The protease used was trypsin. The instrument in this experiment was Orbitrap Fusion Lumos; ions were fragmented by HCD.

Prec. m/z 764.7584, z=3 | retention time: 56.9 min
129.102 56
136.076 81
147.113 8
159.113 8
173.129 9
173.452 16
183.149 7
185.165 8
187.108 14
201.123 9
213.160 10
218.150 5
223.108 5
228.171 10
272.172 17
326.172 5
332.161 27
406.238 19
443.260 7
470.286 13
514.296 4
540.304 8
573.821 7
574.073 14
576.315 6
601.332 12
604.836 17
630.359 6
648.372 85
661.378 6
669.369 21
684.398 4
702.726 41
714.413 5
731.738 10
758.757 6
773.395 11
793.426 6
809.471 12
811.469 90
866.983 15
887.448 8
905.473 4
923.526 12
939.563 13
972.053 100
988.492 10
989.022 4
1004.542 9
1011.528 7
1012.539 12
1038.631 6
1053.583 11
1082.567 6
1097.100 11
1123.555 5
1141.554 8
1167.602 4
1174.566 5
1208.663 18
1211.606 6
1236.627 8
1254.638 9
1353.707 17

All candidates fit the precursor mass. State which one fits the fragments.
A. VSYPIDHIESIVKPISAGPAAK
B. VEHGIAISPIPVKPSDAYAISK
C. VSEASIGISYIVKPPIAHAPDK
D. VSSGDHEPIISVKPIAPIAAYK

Select A (VSYPIDHIESIVKPISAGPAAK). A count of matched b and y ions gives 22 for A, 2 for B, 4 for C and 4 for D.

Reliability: confident
Annotated peaks: y1-H2O = 129.102, imm. Y = 136.076, y1 = 147.113, a2 = 159.113, internal-IV-CO = 185.165, b2 = 187.108, y2-NH3 = 201.123, internal-IV = 213.160, y2 = 218.150, internal-VK = 228.171, internal-PID = 326.172, b3-H2O = 332.161, y9 2+ = 406.238, y5 = 443.260, y10 2+ = 470.286, y6 = 514.296, internal-PIDHI = 576.315, y7 = 601.332, y19 3+ = 648.372, y14 2+ = 684.398, y20 3+ = 702.726, y8 = 714.413, y21 3+ = 731.738, parent-H2O 3+ = 758.757, y16 2+ = 809.471, y9 = 811.469, y17 2+ = 866.983, y18 2+ = 923.526, y10 = 939.563, y19 2+ = 972.053, y11 = 1038.631, y20 2+ = 1053.583, y21 2+ = 1097.100, b10 = 1141.554, b11-H2O = 1236.627, b11 = 1254.638, b12 = 1353.707